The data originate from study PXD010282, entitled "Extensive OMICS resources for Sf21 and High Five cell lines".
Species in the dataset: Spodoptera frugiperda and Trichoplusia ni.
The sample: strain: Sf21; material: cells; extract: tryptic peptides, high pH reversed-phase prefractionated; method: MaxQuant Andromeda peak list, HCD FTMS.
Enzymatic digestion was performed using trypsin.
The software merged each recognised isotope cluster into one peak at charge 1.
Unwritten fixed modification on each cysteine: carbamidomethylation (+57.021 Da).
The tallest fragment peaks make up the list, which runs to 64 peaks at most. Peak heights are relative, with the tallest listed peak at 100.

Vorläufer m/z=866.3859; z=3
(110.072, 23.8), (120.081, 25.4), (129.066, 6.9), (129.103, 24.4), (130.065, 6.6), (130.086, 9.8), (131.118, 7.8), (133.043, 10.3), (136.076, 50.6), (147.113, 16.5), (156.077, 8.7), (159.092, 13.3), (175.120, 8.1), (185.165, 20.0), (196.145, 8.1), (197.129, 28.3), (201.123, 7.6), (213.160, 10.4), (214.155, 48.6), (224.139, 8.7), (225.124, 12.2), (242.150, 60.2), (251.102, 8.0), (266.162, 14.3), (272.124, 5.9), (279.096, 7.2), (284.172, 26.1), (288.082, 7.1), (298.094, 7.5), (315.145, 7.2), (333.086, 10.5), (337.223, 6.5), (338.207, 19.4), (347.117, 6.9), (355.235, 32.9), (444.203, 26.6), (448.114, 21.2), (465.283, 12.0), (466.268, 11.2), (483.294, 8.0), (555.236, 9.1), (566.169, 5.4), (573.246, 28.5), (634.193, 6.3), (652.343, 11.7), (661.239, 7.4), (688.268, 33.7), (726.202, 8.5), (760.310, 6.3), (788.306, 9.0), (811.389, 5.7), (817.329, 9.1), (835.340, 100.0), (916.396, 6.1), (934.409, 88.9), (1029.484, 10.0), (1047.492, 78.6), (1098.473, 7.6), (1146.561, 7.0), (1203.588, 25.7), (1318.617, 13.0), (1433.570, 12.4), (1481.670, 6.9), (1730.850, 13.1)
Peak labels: {"147.113": "y1", "284.172": "y2", "444.203": "y3", "573.246": "y4", "688.268": "y5", "835.340": "y6", "934.409": "y7", "1047.492": "y8", "1146.561": "y9", "1203.588": "y10", "1318.617": "y11", "1481.670": "y12", "242.150": "b2", "355.235": "b3", "483.294": "b4", "129.103": "y1-18", "130.086": "y1-17", "266.162": "y2-18", "555.236": "y4-18", "817.329": "y6-18", "916.396": "y7-18", "1029.484": "y8-18", "224.139": "b2-18", "225.124": "b2-17", "337.223": "b3-18", "338.207": "b3-17", "465.283": "b4-18", "466.268": "b4-17", "652.343": "b5-17", "811.389": "b6-18", "1098.473": "b9-18", "1433.570": "b12-18", "214.155": "a2", "185.165": "internal-VI-28", "213.160": "internal-VI", "251.102": "internal-DY-28", "272.124": "internal-DGV", "279.096": "internal-DY", "288.082": "internal-GDD", "315.145": "internal-QW", "333.086": "internal-CGD", "347.117": "internal-WC", "448.114": "internal-CGDD", "110.072": "Imm-H", "120.081": "Imm-F", "133.043": "Imm-C(cam)", "136.076": "Imm-Y", "159.092": "Imm-W"}
Peptide candidates:
- QLLQWCGDDYDGVIVFDECHK 99%
Chemical formula: C114H165N29O37S2; Mass error: -0.1 ppm; Matched intensity: 87%; Backbone bonds with an ion: 15 of 20; Order not shown by the fragments: Q1-L2, W5-D9